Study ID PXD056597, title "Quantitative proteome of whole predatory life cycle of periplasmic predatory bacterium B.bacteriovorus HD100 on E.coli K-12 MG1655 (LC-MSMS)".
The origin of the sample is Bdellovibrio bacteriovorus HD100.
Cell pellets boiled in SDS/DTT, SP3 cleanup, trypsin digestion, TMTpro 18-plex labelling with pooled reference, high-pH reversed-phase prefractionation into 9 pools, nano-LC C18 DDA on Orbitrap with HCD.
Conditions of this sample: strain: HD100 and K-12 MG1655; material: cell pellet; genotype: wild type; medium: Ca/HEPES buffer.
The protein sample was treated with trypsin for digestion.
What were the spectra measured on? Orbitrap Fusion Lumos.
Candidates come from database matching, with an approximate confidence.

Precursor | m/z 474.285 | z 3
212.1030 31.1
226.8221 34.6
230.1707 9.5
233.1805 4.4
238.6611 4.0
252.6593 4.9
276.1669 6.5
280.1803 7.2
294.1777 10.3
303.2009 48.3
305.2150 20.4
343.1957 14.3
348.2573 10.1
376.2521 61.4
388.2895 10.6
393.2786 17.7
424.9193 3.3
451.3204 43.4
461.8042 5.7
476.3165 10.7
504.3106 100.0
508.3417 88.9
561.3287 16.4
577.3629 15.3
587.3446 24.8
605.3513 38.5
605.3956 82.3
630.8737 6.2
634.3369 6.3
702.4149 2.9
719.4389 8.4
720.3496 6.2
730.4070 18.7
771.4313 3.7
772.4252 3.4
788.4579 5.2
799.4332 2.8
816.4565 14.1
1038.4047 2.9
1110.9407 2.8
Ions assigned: y1 (451.3204), y2 (508.3417), y3 (605.3956), y3^2 (303.2009), y4 (719.4389), b1 (376.2521), b2 (504.3106), b4 (702.4149), b5 (816.4565), b3-H2O (587.3446), b5-NH3 (799.4332), a1 (348.2573), a2 (476.3165), a3 (577.3629), a5 (788.4579), int PN (212.1030), intact tag (305.2150)
Possible identities:
- (tmtpro)-AQTPNPGK(tmtpro)	99%
PTMs: a TMTpro tag on the N-terminus and a TMTpro tag on K8 | Chemical formula: C50[13C]14H107N13[15N]4O18 | Theoretical neutral mass: 1419.8331 Da | Explained intensity: 71% | Bond coverage: 6 of 7 | Taxon: Bdellovibrio bacteriovorus | Measured neutral mass: 1419.833 Da